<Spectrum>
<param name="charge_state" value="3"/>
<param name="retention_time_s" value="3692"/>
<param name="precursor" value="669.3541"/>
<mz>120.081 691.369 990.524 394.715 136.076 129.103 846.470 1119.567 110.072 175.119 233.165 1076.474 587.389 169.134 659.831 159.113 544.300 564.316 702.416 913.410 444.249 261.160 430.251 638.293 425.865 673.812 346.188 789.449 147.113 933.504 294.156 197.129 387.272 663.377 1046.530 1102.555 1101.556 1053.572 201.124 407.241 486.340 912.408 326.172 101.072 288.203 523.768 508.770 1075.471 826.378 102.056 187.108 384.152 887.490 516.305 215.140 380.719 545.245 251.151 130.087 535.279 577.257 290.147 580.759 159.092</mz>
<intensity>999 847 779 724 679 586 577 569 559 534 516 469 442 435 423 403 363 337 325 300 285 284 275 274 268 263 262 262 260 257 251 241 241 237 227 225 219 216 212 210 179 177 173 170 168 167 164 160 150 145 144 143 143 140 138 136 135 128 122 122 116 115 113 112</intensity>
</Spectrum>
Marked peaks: 102.06: imm(E), 110.07: imm(H), 120.08: imm(F), 129.10: a2, 169.13: internal-PV-CO, 175.12: y1, 197.13: internal-PV, 201.12: internal-TV, 251.15: internal-HI, 288.20: y2, 294.16: b3, 326.17: internal-PVE, 346.19: b6²⁺, 387.27: y3, 394.72: b7²⁺, 407.24: b4, 444.25: b8²⁺, 486.34: y4, 508.77: b9²⁺, 516.31: a5, 535.28: internal-HIHF, 544.30: b5, 587.39: y5, 663.38: a6, 691.37: b6, 702.42: y6, 789.45: y7, 846.47: y8, 887.49: b8, 933.50: y9, 990.52: y10, 1101.56: y11-H2O, 1102.56: y11-H2O+i, 1119.57: y11
Best candidate: GVHIHFPVEGSGSDTVVIR (very high, 99%)
Chemical formula: C89H140N26O27
Calculated monoisotopic mass: 2005.0381 Da
Precursor mass error: +1.2 ppm
Backbone bonds with an ion: 16 of 18
Taxon: Homo sapiens
Measured neutral mass: 2005.040 Da
Order not fixed by the main ion series: G1-H3

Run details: The sample was sourced from Homo sapiens. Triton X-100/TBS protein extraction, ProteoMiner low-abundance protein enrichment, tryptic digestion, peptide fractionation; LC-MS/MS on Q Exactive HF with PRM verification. The sample: material: bladder tissue; method: LC-MS/MS, Q Exactive HF. Fragmentation type: HCD.